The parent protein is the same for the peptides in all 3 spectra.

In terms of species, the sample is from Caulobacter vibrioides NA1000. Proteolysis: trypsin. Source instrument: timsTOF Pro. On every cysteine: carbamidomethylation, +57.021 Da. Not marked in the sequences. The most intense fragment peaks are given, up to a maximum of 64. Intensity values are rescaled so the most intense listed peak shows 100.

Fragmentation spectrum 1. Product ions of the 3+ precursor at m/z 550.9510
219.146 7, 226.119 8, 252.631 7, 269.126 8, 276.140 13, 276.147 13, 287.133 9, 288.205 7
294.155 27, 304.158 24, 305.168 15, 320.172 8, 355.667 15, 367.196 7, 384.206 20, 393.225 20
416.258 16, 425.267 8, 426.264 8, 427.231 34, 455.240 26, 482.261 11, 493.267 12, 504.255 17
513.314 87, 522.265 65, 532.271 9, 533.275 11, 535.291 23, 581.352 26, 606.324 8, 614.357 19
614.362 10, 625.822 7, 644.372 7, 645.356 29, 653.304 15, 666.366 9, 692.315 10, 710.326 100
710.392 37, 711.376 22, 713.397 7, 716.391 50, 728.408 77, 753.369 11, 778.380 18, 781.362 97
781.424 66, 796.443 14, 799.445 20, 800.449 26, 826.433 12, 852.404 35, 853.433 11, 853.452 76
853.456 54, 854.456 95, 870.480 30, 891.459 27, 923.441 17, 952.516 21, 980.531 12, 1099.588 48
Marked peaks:
ion	m/z
y2	288.205
y3	416.258
y4	513.314
y5	614.362
y6	728.408
y7	799.445
y8	870.480
b3	294.155
b4	393.225
b5	522.265
b6	653.304
b7	710.326
b7++	355.667
b8	781.362
b9	852.404
b10	923.441
y6-H2O	710.392
y6-NH3	711.376
y7-H2O	781.424
y8-NH3	853.452
y8-NH3++	427.231
y10-H2O	980.531
b3-H2O	276.147
b5-H2O	504.255
b5-H2O++	252.631
b7-H2O	692.315
a8	753.369
int(PQ)	226.119
int(ANT-H2O)	269.126
int(ANT)	287.133
Candidate peptides: {"HGVVEMGAAANTPQLR": "secure"}

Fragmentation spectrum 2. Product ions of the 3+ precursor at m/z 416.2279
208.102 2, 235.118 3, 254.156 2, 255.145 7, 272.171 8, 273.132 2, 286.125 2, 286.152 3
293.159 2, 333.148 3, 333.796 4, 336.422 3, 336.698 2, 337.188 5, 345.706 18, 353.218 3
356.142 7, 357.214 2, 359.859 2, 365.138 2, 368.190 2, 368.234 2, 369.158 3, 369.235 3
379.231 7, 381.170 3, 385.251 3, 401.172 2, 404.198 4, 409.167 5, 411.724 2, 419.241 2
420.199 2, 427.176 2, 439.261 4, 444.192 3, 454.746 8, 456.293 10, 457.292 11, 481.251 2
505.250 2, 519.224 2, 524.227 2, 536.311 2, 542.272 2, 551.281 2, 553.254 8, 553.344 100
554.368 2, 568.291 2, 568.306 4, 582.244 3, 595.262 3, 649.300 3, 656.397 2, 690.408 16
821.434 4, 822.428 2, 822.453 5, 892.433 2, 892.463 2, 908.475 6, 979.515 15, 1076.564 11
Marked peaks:
ion	m/z
y2	272.171
y3	385.251
y4	456.293
y5	553.344
y6	690.408
y6++	345.706
y7	821.434
y8	908.475
y8++	454.746
y9	979.515
y10	1076.564
y2-NH3	255.145
y3-NH3	368.234
y4-NH3	439.261
y5-NH3	536.311
y6-NH3++	337.188
y9-H2O++	481.251
int(HP)	235.118
int(PALP)	379.231
int(HPAL)	419.241
int(ASMH)	427.176
int(PASMH)	524.227
Candidate peptides: {"LGPASMHPALPR": "secure"}

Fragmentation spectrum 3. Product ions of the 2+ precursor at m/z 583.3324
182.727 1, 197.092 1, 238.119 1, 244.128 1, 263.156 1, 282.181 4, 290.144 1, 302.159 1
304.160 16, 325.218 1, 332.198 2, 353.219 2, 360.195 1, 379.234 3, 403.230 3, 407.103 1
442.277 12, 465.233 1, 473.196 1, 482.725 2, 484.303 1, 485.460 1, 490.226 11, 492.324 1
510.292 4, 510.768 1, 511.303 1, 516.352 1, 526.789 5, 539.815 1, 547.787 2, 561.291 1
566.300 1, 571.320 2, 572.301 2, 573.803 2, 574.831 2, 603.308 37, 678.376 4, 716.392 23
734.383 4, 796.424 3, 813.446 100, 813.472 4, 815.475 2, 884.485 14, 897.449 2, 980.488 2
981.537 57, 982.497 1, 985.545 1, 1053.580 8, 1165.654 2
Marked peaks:
ion	m/z
y2	304.160
y4	490.226
y5	603.308
y5++	302.159
y6	716.392
y7	813.446
y8	884.485
y9	981.537
y10++	526.789
b3	282.181
b4	353.219
y4-NH3	473.196
y7-NH3	796.424
precursor	1165.654
int(PAPI)	379.234
int(PIIAD)	510.292
Candidate peptides: {"LAPAPIIADER": "secure"}

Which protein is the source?
UDP-N-acetylglucosamine 4,6-dehydratase/UDP-D-quinovosamine 4-dehydrogenase (CCNA_03316, A0A0H3CEK5).

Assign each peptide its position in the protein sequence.
LGPASMHPALPR (132-143), HGVVEMGAAANTPQLR (243-258), LAPAPIIADER (576-586).

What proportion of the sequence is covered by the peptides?
39 of the 627 residues, or 6%.